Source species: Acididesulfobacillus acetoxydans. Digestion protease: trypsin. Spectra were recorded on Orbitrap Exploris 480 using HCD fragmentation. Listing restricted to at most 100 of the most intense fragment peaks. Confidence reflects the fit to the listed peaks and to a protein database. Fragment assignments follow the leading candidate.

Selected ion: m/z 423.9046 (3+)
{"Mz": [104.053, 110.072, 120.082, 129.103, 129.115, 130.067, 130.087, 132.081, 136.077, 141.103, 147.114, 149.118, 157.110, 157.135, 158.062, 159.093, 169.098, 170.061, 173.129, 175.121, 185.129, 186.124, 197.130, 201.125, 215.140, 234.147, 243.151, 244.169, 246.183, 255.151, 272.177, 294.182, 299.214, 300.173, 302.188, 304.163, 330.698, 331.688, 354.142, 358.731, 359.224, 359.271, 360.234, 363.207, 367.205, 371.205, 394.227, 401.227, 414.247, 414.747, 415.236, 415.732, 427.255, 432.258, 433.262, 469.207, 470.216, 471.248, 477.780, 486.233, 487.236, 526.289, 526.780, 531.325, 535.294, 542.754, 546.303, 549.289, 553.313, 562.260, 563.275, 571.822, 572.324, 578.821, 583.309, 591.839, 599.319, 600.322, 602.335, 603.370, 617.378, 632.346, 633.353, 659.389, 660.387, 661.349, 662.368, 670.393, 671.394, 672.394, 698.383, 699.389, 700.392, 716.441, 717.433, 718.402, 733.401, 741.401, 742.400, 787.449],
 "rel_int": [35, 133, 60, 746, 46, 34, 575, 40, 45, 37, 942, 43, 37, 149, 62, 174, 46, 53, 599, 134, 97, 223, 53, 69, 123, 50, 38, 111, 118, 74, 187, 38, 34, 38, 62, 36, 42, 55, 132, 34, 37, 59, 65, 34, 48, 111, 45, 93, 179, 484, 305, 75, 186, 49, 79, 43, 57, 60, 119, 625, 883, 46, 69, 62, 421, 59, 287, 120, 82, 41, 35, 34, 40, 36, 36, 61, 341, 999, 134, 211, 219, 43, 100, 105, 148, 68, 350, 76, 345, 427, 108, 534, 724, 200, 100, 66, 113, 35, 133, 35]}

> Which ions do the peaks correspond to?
{"y1 +K": 147.11, "y5": 617.38, "y6 +V": 716.44, "y6++": 358.73, "y7++ +H": 427.26, "y8++ +T": 477.78, "y9++ +D": 535.29, "y10++ +I": 591.84, "b2 +SI": 201.13, "y1-H2O": 129.10, "y1-NH3": 130.09, "y9-H2O++": 526.29, "y9-NH3++": 526.78, "a2": 173.13, "DTH internal": 354.14, "immonium H": 110.07, "immonium R": 129.12}

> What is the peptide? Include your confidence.
- SIDTHVSNLRK [0.99]

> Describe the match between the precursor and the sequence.
Calc. m/z 423.9018, error +6.5 ppm.